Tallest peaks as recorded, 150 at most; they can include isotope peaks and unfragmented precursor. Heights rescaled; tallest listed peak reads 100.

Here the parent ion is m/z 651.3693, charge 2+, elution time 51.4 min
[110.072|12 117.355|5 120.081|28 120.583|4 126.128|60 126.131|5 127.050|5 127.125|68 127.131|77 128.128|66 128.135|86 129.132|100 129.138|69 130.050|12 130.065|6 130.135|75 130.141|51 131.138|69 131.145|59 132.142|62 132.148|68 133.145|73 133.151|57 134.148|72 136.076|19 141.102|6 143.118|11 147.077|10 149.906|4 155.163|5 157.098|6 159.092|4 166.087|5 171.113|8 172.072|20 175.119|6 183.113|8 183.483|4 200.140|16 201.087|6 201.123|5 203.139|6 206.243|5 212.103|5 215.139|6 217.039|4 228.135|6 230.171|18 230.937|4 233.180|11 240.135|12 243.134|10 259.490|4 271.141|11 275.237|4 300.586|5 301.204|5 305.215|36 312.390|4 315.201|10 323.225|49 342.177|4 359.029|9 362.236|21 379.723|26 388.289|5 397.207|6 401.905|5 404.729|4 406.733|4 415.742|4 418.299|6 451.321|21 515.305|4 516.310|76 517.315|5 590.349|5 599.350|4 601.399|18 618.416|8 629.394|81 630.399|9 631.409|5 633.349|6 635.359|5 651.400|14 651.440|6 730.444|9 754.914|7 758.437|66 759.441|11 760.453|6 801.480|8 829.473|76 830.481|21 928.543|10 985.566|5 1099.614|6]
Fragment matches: y2 +IA = 203.139, b1 +[+304.2071]-G = 362.236, b3 +PG = 516.310, b4 +L = 629.394, b5 +E = 758.437, b6 +A = 829.473, b7 +V = 928.543, b8 +G = 985.566, b9 +N = 1099.614, a4 = 601.399, a5 = 730.444, a6 = 801.480, internal-AVG = 228.135, internal-VGN = 271.141, internal-AVGN = 342.177, internal-PGLE = 397.207, intact tag = 305.215, reporter ion = 126.128, reporter ion = 126.131, reporter ion = 127.125, reporter ion = 127.131, reporter ion = 128.128, reporter ion = 128.135, reporter ion = 129.132, reporter ion = 129.138, reporter ion = 130.135, reporter ion = 130.141, reporter ion = 131.138, reporter ion = 131.145, reporter ion = 132.142, reporter ion = 132.148, reporter ion = 133.145, reporter ion = 133.151, reporter ion = 134.148, b3 iso1 = 517.315, b4 iso1 = 630.399, b5 iso1 = 759.441, b6 iso1 = 830.481
Suggested sequence: [+304.2071]-GPGLEAVGNIA
Chance of being right: 99%
Runners-up: n/a
Modified residues: a TMTpro tag on the N-terminus | Explained intensity: 75% | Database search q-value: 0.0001 | Protein's organism: Homo sapiens | Measured neutral mass: 1300.724 Da | Cleavage: one end was not made by the enzyme | Residues the ladder does not order: P2-G3, I10-A11

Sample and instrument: Sample source (organism): Homo sapiens. Sample conditions: strain: LNCaP; material: nuclear lysate. Digestion: trypsin. Spectra were acquired by HCD fragmentation; the instrument was Orbitrap Exploris 480.